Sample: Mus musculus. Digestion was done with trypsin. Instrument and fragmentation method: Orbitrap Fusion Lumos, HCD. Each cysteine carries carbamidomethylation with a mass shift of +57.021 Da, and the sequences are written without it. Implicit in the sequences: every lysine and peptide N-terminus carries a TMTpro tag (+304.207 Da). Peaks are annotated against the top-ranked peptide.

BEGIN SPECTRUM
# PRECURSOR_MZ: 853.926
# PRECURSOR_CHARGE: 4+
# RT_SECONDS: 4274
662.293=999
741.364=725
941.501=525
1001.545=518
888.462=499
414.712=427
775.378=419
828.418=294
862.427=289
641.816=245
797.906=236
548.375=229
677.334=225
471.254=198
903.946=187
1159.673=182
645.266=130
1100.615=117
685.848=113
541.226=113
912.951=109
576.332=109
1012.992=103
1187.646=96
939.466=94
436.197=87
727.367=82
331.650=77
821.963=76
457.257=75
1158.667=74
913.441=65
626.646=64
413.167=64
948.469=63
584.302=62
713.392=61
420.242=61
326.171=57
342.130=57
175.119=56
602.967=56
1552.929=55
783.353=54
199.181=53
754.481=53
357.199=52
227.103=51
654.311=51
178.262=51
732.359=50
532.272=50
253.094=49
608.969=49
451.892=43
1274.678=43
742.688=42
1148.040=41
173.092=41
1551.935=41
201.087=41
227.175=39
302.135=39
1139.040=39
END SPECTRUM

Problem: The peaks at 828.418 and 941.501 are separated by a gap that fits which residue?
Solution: The difference is 113.083, which corresponds to leucine or isoleucine (L/I), residue mass 113.084.

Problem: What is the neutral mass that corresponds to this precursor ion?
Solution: 3411.675 Da, i.e. (m/z − 1.00728) × 4.

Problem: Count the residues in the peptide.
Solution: Length: 28 residues.

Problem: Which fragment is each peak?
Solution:
173.092 int TA
175.119 y1
199.181 int II-CO
201.087 int AE
227.103 int PE
227.175 int II
253.094 int HD
302.135 int ETA
326.171 int DIP
331.650 y5 2+
342.130 int PED
357.199 b4 2+
413.167 int PEDA
414.712 b5 2+
420.242 b1
436.197 y3
471.254 b6 2+
541.226 int PEDAQ
576.332 b3
584.302 b8 2+
641.816 b9 2+
645.266 y5-NH3
654.311 int PEDAQL
662.293 y5
677.334 b10 2+
713.392 b4
732.359 b11-H2O 2+
741.364 b11 2+
775.378 y6
797.906 b12 2+
828.418 b5
862.427 b13 2+
888.462 y7
903.946 b14-H2O 2+
912.951 b14 2+
939.466 b15-H2O 2+
941.501 b6
948.469 b15 2+
1001.545 y8
1012.992 b16 2+
1100.615 y9
1148.040 b19-H2O 2+
1187.646 y10
1274.678 y11

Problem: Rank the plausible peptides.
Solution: DGVHDIPEDAQLETAENSSVIIIPECTR
Confidence: 0.99

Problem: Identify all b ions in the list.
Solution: b1, b3, b4, b5, b6, b8, b9, b10, b11, b12, b13, b14, b15 and b16.

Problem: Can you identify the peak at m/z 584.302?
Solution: The peak at m/z 584.302 is assigned to b8 2+, which represents the first 8 residues (DGVHDIPE), charge 2+.